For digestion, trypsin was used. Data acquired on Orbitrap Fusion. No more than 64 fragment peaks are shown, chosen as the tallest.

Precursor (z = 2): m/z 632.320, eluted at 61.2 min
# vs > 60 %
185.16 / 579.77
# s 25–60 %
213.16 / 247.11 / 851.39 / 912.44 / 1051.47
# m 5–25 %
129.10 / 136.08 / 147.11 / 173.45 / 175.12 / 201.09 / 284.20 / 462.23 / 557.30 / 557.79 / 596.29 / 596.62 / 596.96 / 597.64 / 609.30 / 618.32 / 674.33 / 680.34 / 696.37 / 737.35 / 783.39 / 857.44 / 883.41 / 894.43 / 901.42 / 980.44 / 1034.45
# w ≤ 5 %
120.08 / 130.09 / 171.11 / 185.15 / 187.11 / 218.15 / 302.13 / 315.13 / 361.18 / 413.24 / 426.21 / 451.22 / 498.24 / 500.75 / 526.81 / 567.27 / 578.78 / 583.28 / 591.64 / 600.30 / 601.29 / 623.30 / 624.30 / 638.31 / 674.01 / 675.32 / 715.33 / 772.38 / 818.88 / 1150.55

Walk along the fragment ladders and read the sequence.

Precursor m/z 632.320, charge 2+, neutral mass 1262.625 Da.

y ladder (C-terminus first), start = water + proton (19.018):
y1 175.12: +156.10 = R
y? 361.18: +186.06 = possibly W, or A + D, or E + G (order not shown)
y? 462.23: +101.05 = T
y? 609.30: +147.07 = F
y? 680.34: +71.04 = A
y? 737.35: +57.01 = G
y? 851.39: +114.04 = N
y? 980.44: +129.05 = E
y? 1051.47: +71.03 = A
y? 1150.55: +99.08 = V
Last y ion to whole peptide (MH+): 113.08 = L/I

b series (read from the N-terminus; start 1.007, a proton):
b2 213.16: +212.15 = possibly L/I + V (order not shown)
b3 284.20: +71.04 = A
b4 413.24: +129.04 = E

From these steps alone: LVAENGAFT{186.06}R. I and L are not distinguished.

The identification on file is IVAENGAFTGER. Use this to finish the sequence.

186.06 = GE (calculated 186.064)
Whole peptide: calculated 1262.626 Da, measured 1262.625.

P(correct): 99%
Peak assignments: a2 at 185.16, y10 at 1051.47, b2 at 213.16, y8 at 851.39, y7 at 737.35, y9 at 980.44, y5 at 609.30, y1 at 175.12, b3 at 284.20, y4 at 462.23, y6 at 680.34, y10-17 at 1034.45, internal AE at 201.09, y11 at 1150.55, internal AEN at 315.13, F immonium at 120.08, y3 at 361.18, b4 at 413.24, b6-17 at 567.27, y8^2+ at 426.21, b7-17 at 638.31, internal VA at 171.11